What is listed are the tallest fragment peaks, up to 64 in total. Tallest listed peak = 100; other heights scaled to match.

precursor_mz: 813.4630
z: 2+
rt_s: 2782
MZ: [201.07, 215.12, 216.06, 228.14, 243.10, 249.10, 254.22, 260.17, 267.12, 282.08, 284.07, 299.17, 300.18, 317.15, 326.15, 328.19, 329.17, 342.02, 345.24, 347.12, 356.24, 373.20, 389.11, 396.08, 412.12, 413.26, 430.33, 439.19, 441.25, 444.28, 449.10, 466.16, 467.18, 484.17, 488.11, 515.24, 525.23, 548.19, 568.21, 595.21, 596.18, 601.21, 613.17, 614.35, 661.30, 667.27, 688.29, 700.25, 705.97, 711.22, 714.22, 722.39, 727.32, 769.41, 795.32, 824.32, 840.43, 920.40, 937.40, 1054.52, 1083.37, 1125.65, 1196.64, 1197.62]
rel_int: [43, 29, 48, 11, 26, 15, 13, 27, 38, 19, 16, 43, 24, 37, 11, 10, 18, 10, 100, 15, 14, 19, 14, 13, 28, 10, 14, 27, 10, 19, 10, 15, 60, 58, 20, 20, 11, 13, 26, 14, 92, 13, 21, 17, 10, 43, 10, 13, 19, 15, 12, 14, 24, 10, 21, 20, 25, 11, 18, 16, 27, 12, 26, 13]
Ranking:
* SQTILYK(+70.04)SFDIIK	0.90
Formula: C77H124N16O22 | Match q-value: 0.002 | Neutral mass: 1624.911 Da | Residues whose order the peaks leave open: S1-Q2, L5-Y6, S8-D10, I12-K13
Matched peaks: 216.06 (b(2)), 243.10 (y(2)-NH3), 260.17 (y(2)), 299.17 (b(3)-H2O), 317.15 (b(3)), 356.24 (y(3)-NH3), 373.20 (y(3)), 412.12 (b(4)-H2O), 430.33 (b(4)), 515.24 (a(5)), 525.23 (b(5)-H2O), 688.29 (b(6)-H2O), 705.97 (y(11)²⁺), 722.39 (y(6)), 920.40 (y(7)), 1196.64 (y(9)), 1197.62 (y(9)+i)

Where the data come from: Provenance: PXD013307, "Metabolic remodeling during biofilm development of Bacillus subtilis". The material is from Bacillus subtilis subsp. subtilis NCIB 3610 = ATCC 6051 = DSM 10. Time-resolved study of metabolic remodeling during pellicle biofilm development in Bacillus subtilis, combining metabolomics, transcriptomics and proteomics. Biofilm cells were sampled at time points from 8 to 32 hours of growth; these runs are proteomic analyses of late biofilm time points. Conditions of this sample: strain: NCIB 3610; material: pellicle biofilm cells; time: 28 h. The proteins underwent trypsin digestion. Which fragmentation method? HCD. Fragment m/z values are accurate only to about 0.5.